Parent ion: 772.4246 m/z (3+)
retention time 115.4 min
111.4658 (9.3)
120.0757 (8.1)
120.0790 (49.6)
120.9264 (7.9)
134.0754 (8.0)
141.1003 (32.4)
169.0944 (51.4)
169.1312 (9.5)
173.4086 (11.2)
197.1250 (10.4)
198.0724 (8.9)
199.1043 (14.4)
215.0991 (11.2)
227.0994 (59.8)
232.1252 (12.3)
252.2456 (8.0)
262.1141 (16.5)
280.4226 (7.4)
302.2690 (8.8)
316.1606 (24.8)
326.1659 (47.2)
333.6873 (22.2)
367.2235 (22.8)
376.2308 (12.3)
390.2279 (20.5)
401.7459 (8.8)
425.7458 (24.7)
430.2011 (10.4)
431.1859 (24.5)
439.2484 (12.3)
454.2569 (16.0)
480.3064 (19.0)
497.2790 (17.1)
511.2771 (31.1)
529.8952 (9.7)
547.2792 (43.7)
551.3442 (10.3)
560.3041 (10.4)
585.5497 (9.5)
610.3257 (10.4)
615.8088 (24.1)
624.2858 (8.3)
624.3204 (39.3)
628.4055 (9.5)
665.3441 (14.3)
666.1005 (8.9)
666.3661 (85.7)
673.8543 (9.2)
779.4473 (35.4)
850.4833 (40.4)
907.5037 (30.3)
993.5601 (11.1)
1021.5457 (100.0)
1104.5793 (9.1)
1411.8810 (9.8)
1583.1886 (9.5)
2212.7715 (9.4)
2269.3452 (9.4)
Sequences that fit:
- (tmt)-HIADLAGNPEVILPVPAFNV, high, 99%
Modifications: a TMT 6/10/11-plex tag on the N-terminus; Molecular formula: C105[13C]4H172N25[15N]O29; Monoisotopic mass: 2314.2888 Da; Mass error: -15.9 ppm; Cleavages seen: 12 of 19; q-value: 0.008; Observed mass: 2314.252 Da; Order not shown by the fragments: P9-E10, I12-V15, P16-F18, N19-V20
What each peak is: 120.0790 [F immonium], 141.1003 [int PA-CO], 169.0944 [int PA], 169.1312 [int PV-CO], 197.1250 [int PV], 199.1043 [int PE-CO], 215.0991 [y2-NH3], 227.0994 [int PE], 232.1252 [y2], 262.1141 [int FN], 316.1606 [int PAF], 326.1659 [int PEV], 333.6873 [b4++], 367.2235 [b1], 390.2279 [b5++], 425.7458 [b6++], 430.2011 [int PAFN], 439.2484 [int PEVI], 454.2569 [b7++], 480.3064 [b2], 511.2771 [b8++], 547.2792 [y5], 551.3442 [b3], 615.8088 [b10-NH3++], 624.3204 [b10++], 665.3441 [b11-NH3++], 666.3661 [b4], 673.8543 [b11++], 779.4473 [b5], 850.4833 [b6], 907.5037 [b7], 1021.5457 [b8]

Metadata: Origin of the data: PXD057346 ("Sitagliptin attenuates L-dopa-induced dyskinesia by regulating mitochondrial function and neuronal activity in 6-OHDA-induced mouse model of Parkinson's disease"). This sample is of Mus musculus origin. Sample conditions: run type: fraction series; material: striatum; mixed conditions: vehicle + L-dopa and sitagliptin + L-dopa; fraction: fraction 11. The digestion used trypsin. The fragmentation method was HCD, and the measurements were made on Orbitrap Exploris 240.